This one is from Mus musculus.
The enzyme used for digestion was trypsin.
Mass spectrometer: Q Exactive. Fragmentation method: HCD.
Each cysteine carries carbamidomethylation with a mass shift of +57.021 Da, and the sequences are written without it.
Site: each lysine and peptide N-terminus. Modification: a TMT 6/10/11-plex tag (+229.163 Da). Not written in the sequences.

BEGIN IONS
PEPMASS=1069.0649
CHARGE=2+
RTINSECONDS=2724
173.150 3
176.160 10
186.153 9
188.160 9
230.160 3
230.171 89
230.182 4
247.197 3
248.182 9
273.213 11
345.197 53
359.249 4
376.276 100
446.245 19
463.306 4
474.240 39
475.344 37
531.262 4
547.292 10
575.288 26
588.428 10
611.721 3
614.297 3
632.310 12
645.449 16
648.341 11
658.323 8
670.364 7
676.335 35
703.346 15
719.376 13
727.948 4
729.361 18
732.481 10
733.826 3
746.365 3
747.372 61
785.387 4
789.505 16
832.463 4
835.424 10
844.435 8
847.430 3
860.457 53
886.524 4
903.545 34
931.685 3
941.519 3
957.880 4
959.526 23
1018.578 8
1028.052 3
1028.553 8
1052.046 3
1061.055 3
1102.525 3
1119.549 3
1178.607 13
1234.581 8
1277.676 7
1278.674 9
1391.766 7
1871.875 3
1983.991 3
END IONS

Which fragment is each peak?
230.171 whole tag, 345.197 b1, 359.249 y1-NH3, 376.276 y1, 446.245 a2, 474.240 b2, 475.344 y2, 547.292 a3, 575.288 b3, 588.428 y3, 645.449 y4, 648.341 a4, 658.323 b4-H2O, 676.335 b4, 719.376 a5, 729.361 b5-H2O, 732.481 y5, 747.372 b5, 789.505 y6, 832.463 a6, 860.457 b6, 886.524 y7-NH3, 903.545 y7, 941.519 b7-H2O, 959.526 b7, 1018.578 y8, 1119.549 b8, 1178.607 y9, 1234.581 b9, 1277.676 y10, 1278.674 y10 isotope

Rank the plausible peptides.
1) DETTALVCDNGSGLVK (prob. 99%)

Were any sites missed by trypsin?
No site was missed.

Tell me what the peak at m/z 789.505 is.
That peak, m/z 789.505, is y6: the last 6 residues (GSGLVK), charge 1+.